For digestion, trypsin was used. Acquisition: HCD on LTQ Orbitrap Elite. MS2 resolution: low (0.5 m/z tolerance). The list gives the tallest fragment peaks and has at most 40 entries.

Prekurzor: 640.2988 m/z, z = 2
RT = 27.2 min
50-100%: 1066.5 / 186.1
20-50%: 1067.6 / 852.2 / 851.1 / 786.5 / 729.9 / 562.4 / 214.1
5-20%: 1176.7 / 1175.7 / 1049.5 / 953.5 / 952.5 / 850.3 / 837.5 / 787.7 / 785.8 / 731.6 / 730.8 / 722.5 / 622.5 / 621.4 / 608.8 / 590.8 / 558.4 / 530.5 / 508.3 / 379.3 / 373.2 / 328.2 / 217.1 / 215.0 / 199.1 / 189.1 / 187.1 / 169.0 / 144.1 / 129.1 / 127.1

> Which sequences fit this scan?
NVNDDTIEGFR (99%)

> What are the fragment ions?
{"379.3": "y(3)+", "508.3": "y(4)+", "621.4": "y(5)+", "722.5": "y(6)+", "837.5": "y(7)+", "952.5": "y(8)+", "1066.5": "y(9)+", "214.1": "b(2)+", "328.2": "b(3)+", "558.4": "b(5)+", "1049.5": "y(9)-NH3+", "186.1": "a(2)+", "953.5": "y(8)+ isotope", "1067.6": "y(9)+ isotope"}

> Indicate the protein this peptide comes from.
Carbamoyl phosphate synthase small chain (carA, B8I8A7, Ruminiclostridium cellulolyticum), residues 308 to 318.